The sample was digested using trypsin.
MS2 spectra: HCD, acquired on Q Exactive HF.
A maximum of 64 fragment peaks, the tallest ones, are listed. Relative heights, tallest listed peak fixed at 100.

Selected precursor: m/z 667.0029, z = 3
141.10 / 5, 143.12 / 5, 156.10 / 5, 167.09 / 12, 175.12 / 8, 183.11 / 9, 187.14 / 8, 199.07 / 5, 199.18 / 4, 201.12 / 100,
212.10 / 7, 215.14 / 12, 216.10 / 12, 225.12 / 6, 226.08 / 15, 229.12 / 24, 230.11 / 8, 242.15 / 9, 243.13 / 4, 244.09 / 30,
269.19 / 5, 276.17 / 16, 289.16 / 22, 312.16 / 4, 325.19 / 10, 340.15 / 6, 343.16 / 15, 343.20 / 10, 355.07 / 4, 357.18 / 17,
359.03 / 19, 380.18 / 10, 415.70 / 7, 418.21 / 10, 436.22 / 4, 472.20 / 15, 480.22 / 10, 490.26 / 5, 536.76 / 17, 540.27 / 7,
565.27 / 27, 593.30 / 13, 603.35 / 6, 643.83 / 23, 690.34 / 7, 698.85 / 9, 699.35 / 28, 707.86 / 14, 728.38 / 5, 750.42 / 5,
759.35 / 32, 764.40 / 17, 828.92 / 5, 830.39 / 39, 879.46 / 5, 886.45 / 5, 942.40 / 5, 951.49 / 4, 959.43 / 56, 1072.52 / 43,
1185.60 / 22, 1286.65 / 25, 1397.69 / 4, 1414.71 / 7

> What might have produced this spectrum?
DLNELQTLIEAH(cam)FENR, 90%

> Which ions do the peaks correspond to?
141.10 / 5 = unassigned, 143.12 / 5 = unassigned, 156.10 / 5 = unassigned, 167.09 / 12 = unassigned, 175.12 / 8 = y(1), 183.11 / 9 = unassigned, 187.14 / 8 = internal TL-CO, 199.07 / 5 = unassigned, 199.18 / 4 = unassigned, 201.12 / 100 = a(2),
212.10 / 7 = internal QT-H2O, 215.14 / 12 = internal TL, 216.10 / 12 = internal NE-CO, 225.12 / 6 = internal EL-H2O, 226.08 / 15 = internal NE-H2O, 229.12 / 24 = b(2), 230.11 / 8 = internal QT, 242.15 / 9 = internal LQ, 243.13 / 4 = internal EL, 244.09 / 30 = internal NE,
269.19 / 5 = unassigned, 276.17 / 16 = unassigned, 289.16 / 22 = y(2), 312.16 / 4 = unassigned, 325.19 / 10 = internal LQT-H2O, 340.15 / 6 = unassigned, 343.16 / 15 = b(3), 343.20 / 10 = internal LQT, 355.07 / 4 = unassigned, 357.18 / 17 = internal LNE,
359.03 / 19 = unassigned, 380.18 / 10 = y(5)^2, 415.70 / 7 = y(6)^2, 418.21 / 10 = y(3), 436.22 / 4 = unassigned, 472.20 / 15 = b(4), 480.22 / 10 = y(7)^2, 490.26 / 5 = unassigned, 536.76 / 17 = y(8)^2, 540.27 / 7 = unassigned,
565.27 / 27 = y(4), 593.30 / 13 = y(9)^2, 603.35 / 6 = unassigned, 643.83 / 23 = y(10)^2, 690.34 / 7 = unassigned, 698.85 / 9 = y(11)-H2O^2, 699.35 / 28 = y(11)-NH3^2, 707.86 / 14 = y(11)^2, 728.38 / 5 = unassigned, 750.42 / 5 = unassigned,
759.35 / 32 = y(5), 764.40 / 17 = y(12)^2, 828.92 / 5 = y(13)^2, 830.39 / 39 = y(6), 879.46 / 5 = unassigned, 886.45 / 5 = unassigned, 942.40 / 5 = y(7)-NH3, 951.49 / 4 = unassigned, 959.43 / 56 = y(7), 1072.52 / 43 = y(8),
1185.60 / 22 = y(9), 1286.65 / 25 = y(10), 1397.69 / 4 = y(11)-NH3, 1414.71 / 7 = y(11)

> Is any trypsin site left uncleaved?
No missed sites.

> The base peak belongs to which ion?
m/z 201.12 is identified as a(2), representing the first 2 residues (DL), charge 1+, minus CO.